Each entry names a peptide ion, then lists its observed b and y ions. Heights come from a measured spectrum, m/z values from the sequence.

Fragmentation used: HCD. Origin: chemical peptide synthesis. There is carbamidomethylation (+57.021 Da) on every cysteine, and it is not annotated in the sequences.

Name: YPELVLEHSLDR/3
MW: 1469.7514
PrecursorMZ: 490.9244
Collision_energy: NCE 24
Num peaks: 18
175.119 39 y1
261.123 79 b2
314.164 66 y5^2
378.685 13 y6^2
390.166 26 b3
403.230 26 y3
435.227 79 y7^2
484.762 118 y8^2
491.256 999 b8^2
541.304 158 y9^2
602.318 13 b5
605.825 368 y10^2
627.321 66 y5
654.351 697 y11^2
756.363 39 y6
844.445 13 b7
869.448 66 y7
968.516 26 y8

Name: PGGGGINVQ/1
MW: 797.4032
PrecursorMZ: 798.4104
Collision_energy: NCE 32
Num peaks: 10
147.076 340 y1
155.081 130 b2
212.103 180 b3
246.145 150 y2
269.124 350 b4
326.146 999 b5
360.188 130 y3
439.230 949 b6
553.273 839 b7
652.341 869 b8

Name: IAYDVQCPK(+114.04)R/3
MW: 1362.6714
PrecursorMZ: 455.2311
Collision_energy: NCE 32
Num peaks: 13
175.119 250 y1
185.128 230 b2
257.658 50 y3^2
348.192 20 b3
417.257 40 y2
451.237 40 y6^2
463.219 140 b4
514.310 999 y3
562.287 70 b5
674.340 769 y4
802.399 460 y5
901.467 190 y6
1016.494 250 y7

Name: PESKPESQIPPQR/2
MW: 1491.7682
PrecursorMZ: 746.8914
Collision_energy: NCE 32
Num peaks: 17
175.119 30 y1
227.103 180 b2
314.135 200 b3
400.230 50 y3
442.230 180 b4
497.283 440 y4
526.280 60 y9^2
590.328 70 y10^2
610.367 60 y5
633.844 120 y11^2
698.365 60 y12^2
825.458 90 y7
954.500 50 y8
996.500 150 b9
1051.553 999 y9
1179.648 20 y10
1266.680 70 y11

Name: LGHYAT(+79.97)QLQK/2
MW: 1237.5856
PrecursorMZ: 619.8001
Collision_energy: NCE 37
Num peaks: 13
147.113 400 y1
171.113 30 b2
275.171 270 y2
308.172 999 b3
388.255 200 y3
471.235 230 b4
516.314 140 y4
534.747 40 y8^2
542.272 210 b5
563.258 30 y9^2
768.365 30 y6
851.345 60 b7
931.428 90 y7

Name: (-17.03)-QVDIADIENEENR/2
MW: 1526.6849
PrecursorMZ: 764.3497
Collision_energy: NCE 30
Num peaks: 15
175.119 210 y1
211.108 70 b2
289.162 150 y2
326.135 250 b3
418.204 140 y3
439.219 899 b4
510.256 370 b5
547.247 130 y4
625.283 220 b6
661.290 440 y5
738.367 40 b7
790.333 939 y6
903.417 509 y7
1018.444 879 y8
1089.481 999 y9